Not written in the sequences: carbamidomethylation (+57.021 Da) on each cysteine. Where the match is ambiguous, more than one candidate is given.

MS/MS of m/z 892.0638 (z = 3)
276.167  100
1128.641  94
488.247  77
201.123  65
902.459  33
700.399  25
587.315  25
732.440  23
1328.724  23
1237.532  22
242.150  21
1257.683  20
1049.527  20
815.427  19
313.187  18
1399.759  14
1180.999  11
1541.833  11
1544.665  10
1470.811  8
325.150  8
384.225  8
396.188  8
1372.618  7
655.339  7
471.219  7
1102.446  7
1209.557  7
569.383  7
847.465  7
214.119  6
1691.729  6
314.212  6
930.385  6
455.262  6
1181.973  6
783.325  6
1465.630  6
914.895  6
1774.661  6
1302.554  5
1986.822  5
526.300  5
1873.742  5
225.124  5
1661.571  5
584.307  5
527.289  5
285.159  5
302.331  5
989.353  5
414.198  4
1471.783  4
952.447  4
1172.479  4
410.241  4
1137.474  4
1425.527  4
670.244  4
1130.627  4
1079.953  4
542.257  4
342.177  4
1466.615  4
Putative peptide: TVLSDNSEHFGDYCFSDLVPDTR
Confidence: high, 99%
Modifications: only the fixed ones | Calculated monoisotopic mass: 2673.1653 Da | Error: +1.6 ppm | Explained intensity: 55% | Cleavages seen: 16 of 22 | From protein: Gamma giardin (QR46_3560, A0A132NQX6) | Observed mass: 2673.170 Da | Order taken from the database: T1-V2, N6-E8, G11-D12, P20-D21, T22-R23
Peaks accounted for:
| m/z | ion |
|---|---|
| 201.12 | b2 |
| 276.17 | y2 |
| 285.16 | y5-H2O^2 |
| 314.21 | b3 |
| 471.22 | y4-NH3 |
| 488.25 | y4 |
| 587.32 | y5 |
| 700.40 | y6 |
| 815.43 | y7 |
| 902.46 | y8 |
| 914.90 | y15^2 |
| 930.39 | b16^2 |
| 1049.53 | y9 |
| 1079.95 | y18^2 |
| 1137.47 | y19^2 |
| 1172.48 | y20-NH3^2 |
| 1181.00 | y20^2 |
| 1209.56 | y10 |
| 1237.53 | y21^2 |
| 1302.55 | b12 |
| 1372.62 | y11 |
| 1465.63 | b13 |
| 1544.67 | y13 |
| 1691.73 | y14 |

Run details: Organism of origin: Giardia duodenalis assemblage B. Trophozoite pellets lysed in 8 M urea, reduced, alkylated, acetone precipitated, trypsin digested; 500 ng injected in triplicate on EASY-nLC 1000 C18 60 min gradient, Q Exactive HF, top-15 data-dependent acquisition. Experimental condition: strain: WBC6; material: trophozoites; genotype: wild type (untransfected); medium: modified TYI-S-33. Proteins were digested with trypsin. Mass spectrometer: Q Exactive HF. Fragmentation method: HCD.